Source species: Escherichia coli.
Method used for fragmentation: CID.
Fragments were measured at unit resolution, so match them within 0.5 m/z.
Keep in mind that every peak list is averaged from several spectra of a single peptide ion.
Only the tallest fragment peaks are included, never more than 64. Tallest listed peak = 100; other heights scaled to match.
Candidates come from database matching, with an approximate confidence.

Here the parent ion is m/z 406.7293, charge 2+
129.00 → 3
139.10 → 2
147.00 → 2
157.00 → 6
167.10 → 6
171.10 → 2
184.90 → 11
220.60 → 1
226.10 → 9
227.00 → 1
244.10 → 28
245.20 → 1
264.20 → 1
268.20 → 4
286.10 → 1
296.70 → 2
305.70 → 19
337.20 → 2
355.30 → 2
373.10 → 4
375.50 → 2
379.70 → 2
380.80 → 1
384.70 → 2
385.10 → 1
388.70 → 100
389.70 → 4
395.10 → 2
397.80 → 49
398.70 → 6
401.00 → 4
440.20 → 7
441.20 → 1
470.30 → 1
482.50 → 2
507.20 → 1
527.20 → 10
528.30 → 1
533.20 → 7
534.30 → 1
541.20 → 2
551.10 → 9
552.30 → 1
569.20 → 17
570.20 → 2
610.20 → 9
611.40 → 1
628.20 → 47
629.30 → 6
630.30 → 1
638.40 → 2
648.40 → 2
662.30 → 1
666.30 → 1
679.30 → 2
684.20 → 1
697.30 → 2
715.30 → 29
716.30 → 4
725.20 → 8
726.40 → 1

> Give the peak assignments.
y1-H2O	129.00
a2	157.00
b2-H2O	167.10
b2	184.90
y2-H2O	226.10
y2	244.10
y6-H2O^2+	305.70
b4	373.10
precursor-H2O^2+	397.80
y4	440.20
y4 M+1	441.20
y5	527.20
y5 M+1	528.30
a6	541.20
b6-H2O	551.10
b6	569.20
b6 M+1	570.20
y6-H2O	610.20
y6	628.20
y6 M+1	629.30
y7	715.30
y7 M+1	716.30

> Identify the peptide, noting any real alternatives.
PSTSPVPK
Reliability: 99%
Alternative assignments: -

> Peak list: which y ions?
y2, y4, y5, y6 and y7.

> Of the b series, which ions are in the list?
b2, b4 and b6.

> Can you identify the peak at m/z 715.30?
m/z 715.30 is y7: the last 7 residues (STSPVPK), charge 1+.